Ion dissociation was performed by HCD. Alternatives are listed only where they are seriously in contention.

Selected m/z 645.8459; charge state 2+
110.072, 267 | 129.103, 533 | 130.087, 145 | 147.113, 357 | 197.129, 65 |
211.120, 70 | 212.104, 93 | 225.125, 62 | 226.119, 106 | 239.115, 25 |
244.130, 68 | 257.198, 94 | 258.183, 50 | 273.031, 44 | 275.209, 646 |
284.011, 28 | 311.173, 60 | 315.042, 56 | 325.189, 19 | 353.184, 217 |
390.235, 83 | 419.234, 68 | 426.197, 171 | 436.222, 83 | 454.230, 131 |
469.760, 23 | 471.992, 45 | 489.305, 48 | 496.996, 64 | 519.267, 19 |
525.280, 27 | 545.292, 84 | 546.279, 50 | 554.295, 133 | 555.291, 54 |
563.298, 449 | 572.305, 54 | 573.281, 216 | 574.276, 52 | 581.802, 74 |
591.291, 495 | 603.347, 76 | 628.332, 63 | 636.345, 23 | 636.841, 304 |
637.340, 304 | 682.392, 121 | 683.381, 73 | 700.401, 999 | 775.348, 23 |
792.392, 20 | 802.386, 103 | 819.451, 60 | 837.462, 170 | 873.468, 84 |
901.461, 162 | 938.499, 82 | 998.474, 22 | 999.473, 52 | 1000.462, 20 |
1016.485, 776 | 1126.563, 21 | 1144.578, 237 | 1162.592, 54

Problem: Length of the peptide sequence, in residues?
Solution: 11 residues in total.

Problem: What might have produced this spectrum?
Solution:
1) [-17.0265]-QLQTHPNVDKK	almost certain

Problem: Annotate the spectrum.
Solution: 147.113 = y1 | 275.209 = y2 | 390.235 = y3 | 489.305 = y4 | 603.347 = y5 | 700.401 = y6 | 837.462 = y7 | 419.234 = y7++ | 469.760 = y8++ | 225.125 = b2 | 353.184 = b3 | 454.230 = b4 | 591.291 = b5 | 802.386 = b7 | 901.461 = b8 | 1016.485 = b9 | 1144.578 = b10 | 129.103 = y1-H2O | 130.087 = y1-NH3 | 257.198 = y2-H2O | 258.183 = y2-NH3 | 682.392 = y6-H2O | 683.381 = y6-NH3 | 819.451 = y7-H2O | 436.222 = b4-H2O | 573.281 = b5-H2O | 998.474 = b9-H2O | 1126.563 = b10-H2O | 197.129 = a2 | 325.189 = a3 | 563.298 = a5 | 636.841 = prec-H2O++ | 211.120 = TH-CO internal | 212.104 = PN internal | 239.115 = TH internal | 244.130 = DK internal | 311.173 = PNV internal | 426.197 = PNVD internal | 554.295 = PNVDK internal | 110.072 = H immonium | 637.340 = prec-H2O++ isotope

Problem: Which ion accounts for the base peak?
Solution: The signal at m/z 700.401 is annotated y6: the last 6 residues (PNVDKK), charge 1+.

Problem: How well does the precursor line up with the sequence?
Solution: The theoretical value, m/z 645.8437, yields a relative error of +3.4 ppm.

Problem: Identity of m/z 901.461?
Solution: m/z 901.461 is due to b8, that is, the first 8 residues (QLQTHPNV), charge 1+.

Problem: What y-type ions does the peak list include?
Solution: y1, y2, y3, y4, y5, y6, y7 and y8.